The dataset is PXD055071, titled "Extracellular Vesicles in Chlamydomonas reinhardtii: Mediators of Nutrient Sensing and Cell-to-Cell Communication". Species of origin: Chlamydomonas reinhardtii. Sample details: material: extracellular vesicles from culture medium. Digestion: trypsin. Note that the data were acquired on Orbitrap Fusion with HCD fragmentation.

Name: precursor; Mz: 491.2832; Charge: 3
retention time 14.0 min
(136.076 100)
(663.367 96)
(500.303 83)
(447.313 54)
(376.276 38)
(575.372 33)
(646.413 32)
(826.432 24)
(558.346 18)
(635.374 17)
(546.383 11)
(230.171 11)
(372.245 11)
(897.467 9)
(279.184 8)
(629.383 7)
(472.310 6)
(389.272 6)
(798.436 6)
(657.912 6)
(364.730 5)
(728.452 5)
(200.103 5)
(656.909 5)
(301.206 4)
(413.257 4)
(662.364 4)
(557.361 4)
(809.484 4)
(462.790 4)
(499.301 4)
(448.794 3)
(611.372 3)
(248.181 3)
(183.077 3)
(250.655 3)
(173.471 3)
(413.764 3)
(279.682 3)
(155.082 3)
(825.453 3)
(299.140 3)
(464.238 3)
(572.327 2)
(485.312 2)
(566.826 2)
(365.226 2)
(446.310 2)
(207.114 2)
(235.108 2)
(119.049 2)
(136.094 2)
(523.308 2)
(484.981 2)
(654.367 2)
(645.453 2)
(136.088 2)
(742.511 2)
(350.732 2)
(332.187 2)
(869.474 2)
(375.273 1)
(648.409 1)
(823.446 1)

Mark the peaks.
136.076 imm. Y; 200.103 int AQ; 207.114 int YA-CO; 230.171 cleaved tag; 235.108 int YA; 301.206 b_1; 372.245 b_2; 376.276 y_1; 447.313 y_2; 472.310 a_3; 500.303 b_3; 557.361 y_3-H2O; 558.346 y_3-NH3; 575.372 y_3; 629.383 y_4-NH3; 635.374 a_4; 646.413 y_4; 663.367 b_4; 798.436 a_5; 826.432 b_5; 869.474 a_6; 897.467 b_6

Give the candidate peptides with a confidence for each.
[+229.1629]-AAQYYAQAK[+229.1629] - 0.99

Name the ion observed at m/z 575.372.
m/z 575.372: y_3, the last 3 residues (QAK), charge 1+.

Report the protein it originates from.
Intraflagellar transport protein 121 (CHLRE_11g475000v5, A8JFR3), residues 808 to 816.